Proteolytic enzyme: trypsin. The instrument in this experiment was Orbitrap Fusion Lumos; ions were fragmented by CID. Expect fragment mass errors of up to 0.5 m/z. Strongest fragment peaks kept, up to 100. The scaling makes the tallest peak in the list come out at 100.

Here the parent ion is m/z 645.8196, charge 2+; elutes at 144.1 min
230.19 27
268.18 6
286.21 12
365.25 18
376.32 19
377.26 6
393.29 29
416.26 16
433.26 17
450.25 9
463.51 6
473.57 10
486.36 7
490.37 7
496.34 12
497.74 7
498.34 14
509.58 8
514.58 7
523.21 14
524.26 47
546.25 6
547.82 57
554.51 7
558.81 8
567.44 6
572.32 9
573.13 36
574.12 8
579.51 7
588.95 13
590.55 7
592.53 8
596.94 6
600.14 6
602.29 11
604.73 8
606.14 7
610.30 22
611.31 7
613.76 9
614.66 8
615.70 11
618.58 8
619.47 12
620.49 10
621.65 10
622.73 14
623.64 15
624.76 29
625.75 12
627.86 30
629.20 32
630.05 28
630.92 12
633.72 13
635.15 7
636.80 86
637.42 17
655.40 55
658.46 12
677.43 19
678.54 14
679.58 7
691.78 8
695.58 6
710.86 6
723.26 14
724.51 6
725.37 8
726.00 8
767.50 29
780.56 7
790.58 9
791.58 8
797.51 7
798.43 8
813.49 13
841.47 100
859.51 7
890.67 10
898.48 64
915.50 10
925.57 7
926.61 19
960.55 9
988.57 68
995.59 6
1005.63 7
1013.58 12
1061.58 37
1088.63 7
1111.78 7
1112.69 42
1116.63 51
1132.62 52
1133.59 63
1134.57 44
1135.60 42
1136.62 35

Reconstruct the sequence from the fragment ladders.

Precursor m/z 645.8196, charge 2+, neutral mass 1289.625 Da.

y fragments, read from the C-terminus, starting with one water and one proton (19.018):
y(n) 450.25: +431.23 = an unassigned stretch
y(n) 767.50: +317.25 = perhaps M + W (order unknown)
y(n) 898.48: +130.98 = M
From the final y ion to the whole peptide (MH+): 392.15 = Y with the terminal +229.16

Start at 1.007 (a proton) and follow the b series from the N-terminus:
b1 393.29: +392.28 = Y with the terminal +229.16
b2 524.26: +130.97 = M
b3 655.40: +131.14 = M
b4 841.47: +186.07 = W
b5 988.57: +147.10 = F
b6 1116.63: +128.06 = Q
The whole peptide (MH+ - H2O) lies 155.99 above the last b ion, matching R

The match is [+229.1629]-YMMWFQR (calculated mass 1289.625 Da).

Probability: 0.99
Fragment matches: y2-NH3 = 286.21, a1 = 365.25, b1 = 393.29, y3-NH3 = 433.26, y3 = 450.25, a2 = 496.34, b2 = 524.26, precursor-H2O++ = 636.80, b3 = 655.40, y5 = 767.50, a4 = 813.49, b4 = 841.47, y6 = 898.48, a5 = 960.55, b5 = 988.57, a6 = 1088.63, b6 = 1116.63